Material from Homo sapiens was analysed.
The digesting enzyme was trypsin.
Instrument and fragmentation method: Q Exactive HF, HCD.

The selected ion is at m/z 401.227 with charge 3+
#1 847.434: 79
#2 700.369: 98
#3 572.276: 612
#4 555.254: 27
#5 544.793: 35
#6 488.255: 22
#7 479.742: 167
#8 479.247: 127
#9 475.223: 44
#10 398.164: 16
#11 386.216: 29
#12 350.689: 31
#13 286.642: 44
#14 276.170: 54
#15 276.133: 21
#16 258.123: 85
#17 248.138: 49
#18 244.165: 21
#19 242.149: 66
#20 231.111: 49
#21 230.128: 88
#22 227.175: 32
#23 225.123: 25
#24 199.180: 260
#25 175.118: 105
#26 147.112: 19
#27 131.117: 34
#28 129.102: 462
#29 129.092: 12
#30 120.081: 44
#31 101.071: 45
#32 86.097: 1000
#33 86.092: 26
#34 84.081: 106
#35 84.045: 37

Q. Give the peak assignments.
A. 86.10 is L/I immonium, 572.28 is y5, 199.18 is a2, 479.74 is y8-NH3²⁺, 479.25 is y8-H2O²⁺, 84.08 is K-NH3 immonium, 175.12 is y1, 700.37 is y6, 847.43 is y7, 242.15 is internal-IQ, 276.17 is internal-FK, 248.14 is internal-QF-CO, 101.07 is Q immonium, 120.08 is F immonium, 286.64 is y5²⁺, 475.22 is y4, 84.05 is Q-NH3 immonium, 544.79 is y9²⁺, 227.18 is b2, 350.69 is y6²⁺, 555.25 is y5-NH3, 488.26 is y8²⁺, 276.13 is internal-QF, 398.16 is internal-PGQD

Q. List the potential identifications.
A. IIQFKPGQDR (high)

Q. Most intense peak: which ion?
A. The peak at m/z 86.097 belongs to L/I immonium, i.e. the immonium ion of leucine or isoleucine.

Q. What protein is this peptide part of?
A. Glucosamine-6-phosphate deaminase 2 (GNPDA2, Q8TDQ7), residues 24 to 33.

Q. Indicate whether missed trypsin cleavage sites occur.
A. The peptide contains none.